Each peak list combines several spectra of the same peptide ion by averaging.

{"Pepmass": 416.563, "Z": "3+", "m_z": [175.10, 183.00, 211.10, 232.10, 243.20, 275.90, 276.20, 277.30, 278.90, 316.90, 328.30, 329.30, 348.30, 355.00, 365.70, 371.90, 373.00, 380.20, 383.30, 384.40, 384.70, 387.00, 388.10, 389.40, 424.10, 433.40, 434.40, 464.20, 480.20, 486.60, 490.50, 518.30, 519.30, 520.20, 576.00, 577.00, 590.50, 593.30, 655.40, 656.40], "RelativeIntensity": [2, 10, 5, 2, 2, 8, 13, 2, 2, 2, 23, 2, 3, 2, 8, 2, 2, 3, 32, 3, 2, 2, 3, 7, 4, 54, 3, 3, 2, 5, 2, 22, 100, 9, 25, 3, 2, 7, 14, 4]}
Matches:
1. PLGDPIHIETR	0.99
Modified residues: none
Molecular formula: C55H90N16O17
Monoisotopic mass: 1246.6670 Da
Matched intensity: 78%
Cleavages seen: 8 of 10
Protein: Fe(2+) transport protein A (feoA, P0AEL3)
Species: Escherichia coli
Residues whose order the peaks leave open: G3-D4, I8-E9
Labelled peaks: 175.10 [y1], 276.20 [y2], 518.30 [y4], 655.40 [y5], 328.30 [y5++], 433.40 [y7++], 519.30 [y9++], 576.00 [y10++], 211.10 [b2], 383.30 [b4], 480.20 [b5], 593.30 [b6], 365.70 [b7++], 384.40 [b4 M+1], 656.40 [y5 M+1]

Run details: The biological material was derived from Escherichia coli. The experiment used CID for fragmentation. The fragment scans are low resolution (about ±0.5 m/z).